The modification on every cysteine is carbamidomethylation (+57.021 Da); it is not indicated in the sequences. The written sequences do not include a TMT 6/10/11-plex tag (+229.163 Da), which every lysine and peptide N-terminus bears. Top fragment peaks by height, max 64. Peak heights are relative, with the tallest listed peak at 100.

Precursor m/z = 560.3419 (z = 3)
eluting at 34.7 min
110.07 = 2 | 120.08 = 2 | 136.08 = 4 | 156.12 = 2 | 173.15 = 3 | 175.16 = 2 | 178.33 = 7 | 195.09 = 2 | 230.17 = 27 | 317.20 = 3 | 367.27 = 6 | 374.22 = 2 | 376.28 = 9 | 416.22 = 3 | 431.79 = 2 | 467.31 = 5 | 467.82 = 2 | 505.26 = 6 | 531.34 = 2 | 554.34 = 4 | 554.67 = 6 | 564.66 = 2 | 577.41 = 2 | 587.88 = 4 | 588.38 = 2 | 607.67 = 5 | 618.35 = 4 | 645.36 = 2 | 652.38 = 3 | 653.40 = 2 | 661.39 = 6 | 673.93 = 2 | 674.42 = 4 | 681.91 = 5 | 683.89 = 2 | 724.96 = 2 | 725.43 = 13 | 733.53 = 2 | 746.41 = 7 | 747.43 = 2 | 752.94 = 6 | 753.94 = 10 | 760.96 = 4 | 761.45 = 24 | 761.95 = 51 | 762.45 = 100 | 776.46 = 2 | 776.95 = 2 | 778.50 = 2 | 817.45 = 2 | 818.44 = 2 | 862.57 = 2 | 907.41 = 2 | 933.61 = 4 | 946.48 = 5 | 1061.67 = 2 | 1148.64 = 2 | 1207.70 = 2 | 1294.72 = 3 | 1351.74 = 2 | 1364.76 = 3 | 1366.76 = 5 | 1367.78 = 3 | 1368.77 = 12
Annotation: 376.28 -> y1; 733.53 -> y2; 367.27 -> y2^2+; 862.57 -> y3; 431.79 -> y3^2+; 933.61 -> y4; 467.31 -> y4^2+; 1061.67 -> y5; 531.34 -> y5^2+; 587.88 -> y6^2+; 653.40 -> y7^2+; 681.91 -> y8^2+; 317.20 -> b1; 374.22 -> b2; 505.26 -> b3; 618.35 -> b4; 746.41 -> b5; 817.45 -> b6; 946.48 -> b7; 652.38 -> b8^2+; 554.34 -> precursor-18^3+; 554.67 -> precursor-17^3+; 230.17 -> tag ion
Putative peptide: SGMLQAEKK
Confidence: 0.99
Modifications: only the fixed ones
Chemical formula: C65[13C]12H134N15[15N]3O20S
Precursor mass error: -1.0 ppm
Explained intensity: 27%
Backbone bonds with an ion: 8 of 8
Taxon: Homo sapiens
Neutral mass: 1678.004 Da

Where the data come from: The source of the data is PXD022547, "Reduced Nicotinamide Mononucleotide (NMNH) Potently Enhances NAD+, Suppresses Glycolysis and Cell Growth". The sample originates from Homo sapiens. Conditions of this sample: material: cultured cells. Proteins were subjected to digestion with trypsin. The fragmentation method was HCD, and the measurements were made on Orbitrap Fusion Lumos.